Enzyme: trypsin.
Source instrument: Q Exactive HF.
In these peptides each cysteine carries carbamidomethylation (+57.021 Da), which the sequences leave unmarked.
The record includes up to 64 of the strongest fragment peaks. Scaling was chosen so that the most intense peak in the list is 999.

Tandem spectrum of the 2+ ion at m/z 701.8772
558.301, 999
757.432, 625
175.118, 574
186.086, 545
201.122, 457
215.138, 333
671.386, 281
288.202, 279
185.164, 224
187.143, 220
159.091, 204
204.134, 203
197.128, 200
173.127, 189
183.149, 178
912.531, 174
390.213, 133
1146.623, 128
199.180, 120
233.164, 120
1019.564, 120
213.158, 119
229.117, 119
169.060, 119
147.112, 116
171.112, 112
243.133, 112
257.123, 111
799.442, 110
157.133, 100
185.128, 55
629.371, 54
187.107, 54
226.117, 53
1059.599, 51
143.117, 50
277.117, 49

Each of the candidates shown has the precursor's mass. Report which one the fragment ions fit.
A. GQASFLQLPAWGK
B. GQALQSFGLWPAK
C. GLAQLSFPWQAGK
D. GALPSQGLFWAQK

It's A: GQASFLQLPAWGK.

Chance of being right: 99%
Annotated peaks:
558.301: y5
186.086: b2
671.386: y6
159.091: Imm-W
204.134: y2
912.531: y8
390.213: y3
1146.623: y10
169.060: b2-NH3
147.112: y1
257.123: b3
799.442: y7
187.107: y2-NH3
1059.599: y9